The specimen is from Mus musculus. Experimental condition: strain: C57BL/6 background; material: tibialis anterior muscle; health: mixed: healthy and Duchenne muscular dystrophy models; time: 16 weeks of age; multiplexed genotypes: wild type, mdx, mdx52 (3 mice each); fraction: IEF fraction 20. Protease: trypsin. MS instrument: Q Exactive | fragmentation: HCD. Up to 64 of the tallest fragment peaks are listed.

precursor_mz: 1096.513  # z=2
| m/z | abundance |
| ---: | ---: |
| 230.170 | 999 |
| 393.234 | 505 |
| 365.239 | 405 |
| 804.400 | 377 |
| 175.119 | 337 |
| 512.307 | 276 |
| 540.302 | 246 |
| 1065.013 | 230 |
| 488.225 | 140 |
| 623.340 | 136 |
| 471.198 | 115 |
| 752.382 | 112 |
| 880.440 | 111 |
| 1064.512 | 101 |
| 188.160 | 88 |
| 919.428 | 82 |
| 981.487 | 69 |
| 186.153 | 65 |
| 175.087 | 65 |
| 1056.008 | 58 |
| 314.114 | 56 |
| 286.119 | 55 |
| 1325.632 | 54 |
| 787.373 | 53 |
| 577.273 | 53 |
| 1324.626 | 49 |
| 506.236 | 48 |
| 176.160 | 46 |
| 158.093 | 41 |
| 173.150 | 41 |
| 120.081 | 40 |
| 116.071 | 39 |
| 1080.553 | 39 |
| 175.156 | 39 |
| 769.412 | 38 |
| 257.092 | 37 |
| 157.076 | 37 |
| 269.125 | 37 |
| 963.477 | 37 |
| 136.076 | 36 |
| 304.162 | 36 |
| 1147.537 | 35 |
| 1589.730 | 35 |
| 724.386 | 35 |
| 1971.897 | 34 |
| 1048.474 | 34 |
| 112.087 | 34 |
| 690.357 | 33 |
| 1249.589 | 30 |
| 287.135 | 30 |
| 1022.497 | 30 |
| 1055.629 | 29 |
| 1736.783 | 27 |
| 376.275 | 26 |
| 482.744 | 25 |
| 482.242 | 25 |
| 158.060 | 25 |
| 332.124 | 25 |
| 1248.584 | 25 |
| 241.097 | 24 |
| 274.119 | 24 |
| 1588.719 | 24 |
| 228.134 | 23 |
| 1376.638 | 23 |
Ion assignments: 175.119 -> y1 +R, 304.162 -> y2 +E, 506.236 -> y3 +W(+15.99), 577.273 -> y4 +A, 690.357 -> y5 +L, 804.400 -> y6 +N, 919.428 -> y7 +D, 1048.474 -> y8 +E, 1147.537 -> y9 +V, 1248.584 -> y10 +T, 1376.638 -> y11 +Q, 393.234 -> b1 +(+229.16)-Y, 540.302 -> b2 +F, 158.093 -> y1-NH3, 287.135 -> y2-NH3, 488.225 -> y3-H2O, 787.373 -> y6-NH3, 1588.719 -> y13-CH4SO, 623.340 -> b3-CH4SO, 752.382 -> b4-CH4SO, 880.440 -> b5-CH4SO, 981.487 -> b6-CH4SO, 1080.553 -> b7-CH4SO, 1324.626 -> b9-CH4SO, 365.239 -> a1, 512.307 -> a2, 1064.512 -> parent-CH4SO 2+, 228.134 -> int NL, 274.119 -> int AW(+15.99), 314.114 -> int W(+15.99)E-H2O, 332.124 -> int W(+15.99)E, 112.087 -> immonium R-NH3, 120.081 -> immonium F, 136.076 -> immonium Y, 230.170 -> intact tag, 1065.013 -> parent-CH4SO 2+ isotope, 1249.589 -> y10 isotope, 1325.632 -> b9-CH4SO isotope, 1589.730 -> y13-CH4SO isotope
Leading candidate: (+229.16)-YFM(+15.99)EQTVEDNLAW(+15.99)ER 0.90
Molecular formula: C94[13C]4H143N22[15N]O32S
Calculated monoisotopic mass: 2191.0095 Da
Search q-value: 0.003